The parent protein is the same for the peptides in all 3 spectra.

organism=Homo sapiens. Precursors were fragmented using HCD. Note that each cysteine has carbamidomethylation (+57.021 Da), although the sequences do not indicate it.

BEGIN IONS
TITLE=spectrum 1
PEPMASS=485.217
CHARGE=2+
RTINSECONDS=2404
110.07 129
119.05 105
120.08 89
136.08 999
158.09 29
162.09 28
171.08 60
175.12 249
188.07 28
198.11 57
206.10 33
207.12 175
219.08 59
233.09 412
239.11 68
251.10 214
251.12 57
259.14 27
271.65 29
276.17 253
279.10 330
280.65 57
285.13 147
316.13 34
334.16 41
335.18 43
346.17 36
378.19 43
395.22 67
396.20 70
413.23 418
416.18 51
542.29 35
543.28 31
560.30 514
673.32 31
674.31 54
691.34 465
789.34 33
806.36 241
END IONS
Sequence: YDMFHTR - 99%
Matched peaks:
imm(H) 110.07
imm(F) 120.08
imm(Y) 136.08
y1-NH3 158.09
y1 175.12
int HT 239.11
a2 251.10
y2-NH3 259.14
y4-H2O++ 271.65
y2 276.17
b2 279.10
y4++ 280.65
int FH 285.13
y5++ 346.17
y3-H2O 395.22
y3-NH3 396.20
y3 413.23
int MFH 416.18
y4-H2O 542.29
y4 560.30
y5-H2O 673.32
y5-NH3 674.31
y5 691.34
y6-NH3 789.34
y6 806.36

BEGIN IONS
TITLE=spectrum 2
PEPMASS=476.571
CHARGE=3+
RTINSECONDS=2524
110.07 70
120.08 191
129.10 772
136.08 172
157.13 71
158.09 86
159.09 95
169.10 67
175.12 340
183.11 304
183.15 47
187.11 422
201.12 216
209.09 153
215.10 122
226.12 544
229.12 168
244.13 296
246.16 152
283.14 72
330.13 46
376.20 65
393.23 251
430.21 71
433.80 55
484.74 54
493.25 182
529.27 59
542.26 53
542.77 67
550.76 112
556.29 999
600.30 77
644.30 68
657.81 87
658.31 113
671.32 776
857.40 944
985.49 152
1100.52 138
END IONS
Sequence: IDVDKWDYFAR - 99%
Matched peaks:
imm(F) 120.08
imm(Y) 136.08
y1-NH3 158.09
imm(W) 159.09
y1 175.12
int DV-CO 187.11
a2 201.12
int DV 215.10
b2 229.12
int DK 244.13
y2 246.16
int DVD 330.13
y3-NH3 376.20
y3 393.23
int DKW 430.21
y7-NH3++ 484.74
y7++ 493.25
int VDKW 529.27
y8++ 550.76
y4 556.29
y9++ 600.30
y10++ 657.81
y10++ 13C 658.31
y5 671.32
y6 857.40
y7 985.49
y8 1100.52

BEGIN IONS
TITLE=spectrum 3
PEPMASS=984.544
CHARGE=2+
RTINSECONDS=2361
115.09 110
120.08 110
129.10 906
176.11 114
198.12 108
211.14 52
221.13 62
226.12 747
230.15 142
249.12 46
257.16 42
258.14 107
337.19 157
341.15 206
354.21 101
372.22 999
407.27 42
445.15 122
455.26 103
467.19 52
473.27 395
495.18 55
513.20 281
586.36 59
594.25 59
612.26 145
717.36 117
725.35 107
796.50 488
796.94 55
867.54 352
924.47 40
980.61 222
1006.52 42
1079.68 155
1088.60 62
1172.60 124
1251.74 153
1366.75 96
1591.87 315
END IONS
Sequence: FTKPQDGDVIAPLITPQK - 99%
Matched peaks:
imm(F) 120.08
y1-H2O 129.10
int PQ-CO 198.12
int PL 211.14
a2 221.13
int PQ 226.12
int TK 230.15
b2 249.12
y2-H2O 257.16
y2-NH3 258.14
int PQD 341.15
y3-H2O 354.21
y3 372.22
y4-H2O 455.26
y4 473.27
int PQDGD 513.20
y5 586.36
int PQDGDV 612.26
b6 717.36
y7 796.50
y8 867.54
y9 980.61
y10 1079.68
b11 1172.60
y12 1251.74
y13 1366.75
y15 1591.87

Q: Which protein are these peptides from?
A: Deoxynucleoside triphosphate triphosphohydrolase SAMHD1 (SAMHD1, Q9Y3Z3).

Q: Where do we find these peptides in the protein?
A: IDVDKWDYFAR (308-318), YDMFHTR (360-366), FTKPQDGDVIAPLITPQK (578-595).

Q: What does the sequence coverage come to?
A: They cover 36 of 626 residues (6%).